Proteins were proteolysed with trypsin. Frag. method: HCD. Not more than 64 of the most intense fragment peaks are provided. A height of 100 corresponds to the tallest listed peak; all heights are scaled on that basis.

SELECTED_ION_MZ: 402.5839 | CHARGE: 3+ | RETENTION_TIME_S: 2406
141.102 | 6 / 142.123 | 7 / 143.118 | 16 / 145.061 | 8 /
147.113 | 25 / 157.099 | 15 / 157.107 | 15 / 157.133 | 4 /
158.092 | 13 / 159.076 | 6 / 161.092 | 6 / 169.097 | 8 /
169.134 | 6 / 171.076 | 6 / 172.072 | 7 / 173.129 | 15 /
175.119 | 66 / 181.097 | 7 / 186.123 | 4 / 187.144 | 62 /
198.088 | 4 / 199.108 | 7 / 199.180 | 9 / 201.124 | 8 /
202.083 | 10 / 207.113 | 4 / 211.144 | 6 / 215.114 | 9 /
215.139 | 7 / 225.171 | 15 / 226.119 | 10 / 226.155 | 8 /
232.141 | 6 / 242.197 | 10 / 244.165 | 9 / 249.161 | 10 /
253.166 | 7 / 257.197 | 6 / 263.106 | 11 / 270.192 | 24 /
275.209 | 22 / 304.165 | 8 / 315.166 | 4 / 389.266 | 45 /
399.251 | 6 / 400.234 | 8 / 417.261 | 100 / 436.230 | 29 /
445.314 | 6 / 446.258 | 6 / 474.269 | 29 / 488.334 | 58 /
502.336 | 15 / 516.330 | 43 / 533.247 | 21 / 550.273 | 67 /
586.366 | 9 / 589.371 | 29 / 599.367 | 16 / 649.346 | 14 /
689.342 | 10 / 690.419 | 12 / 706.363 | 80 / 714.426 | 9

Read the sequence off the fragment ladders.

Charge 3+ and m/z 402.5839 put the neutral mass of the precursor at 1204.730 Da.

Start at 19.018 (water plus a proton) and follow the y series from the C-terminus:
y1 147.113: +128.095 = K
y2 275.209: +128.096 = K
y4 445.314: +170.105 = a gap that fits A + V, or G + L/I (order open)
y5 502.336: +57.022 = G
y6 589.371: +87.035 = S
y7 690.419: +101.048 = T
Last y ion to MH+: 515.32 = residues left unassigned

Here is the b series, read from the N-terminus and starting from a proton (1.007):
b2 270.192: +269.185 = a gap that fits L/I + R (order open)
b3 417.261: +147.069 = F
b4 516.330: +99.069 = V

These singly charged ions give only part of the sequence: {269.185}FVTSG{170.105}KK.

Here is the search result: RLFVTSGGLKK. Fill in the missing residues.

RL accounts for the 269.185 gap (calc. 269.185).
GL accounts for the 170.105 gap (calc. 170.106).
The whole peptide comes to 1204.729 Da, against 1204.730 measured.

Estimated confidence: confident
Fragment matches:
m/z 147.113: y1
m/z 202.083: int(SGG)
m/z 242.197: a2
m/z 253.166: b2-NH3
m/z 257.197: y2-H2O
m/z 270.192: b2
m/z 275.209: y2
m/z 315.166: int(SGGL)
m/z 389.266: a3
m/z 399.251: b3-H2O
m/z 400.234: b3-NH3
m/z 417.261: b3
m/z 445.314: y4
m/z 488.334: a4
m/z 502.336: y5
m/z 516.330: b4
m/z 589.371: y6
m/z 599.367: b5-H2O
m/z 690.419: y7
Probable co-eluting peptide: VGVNGFGR (2+, m/z 403.22): b2 157.099, y1 175.119, y2 232.141, y4 436.230, y5 550.273, y6 649.346, y7 706.363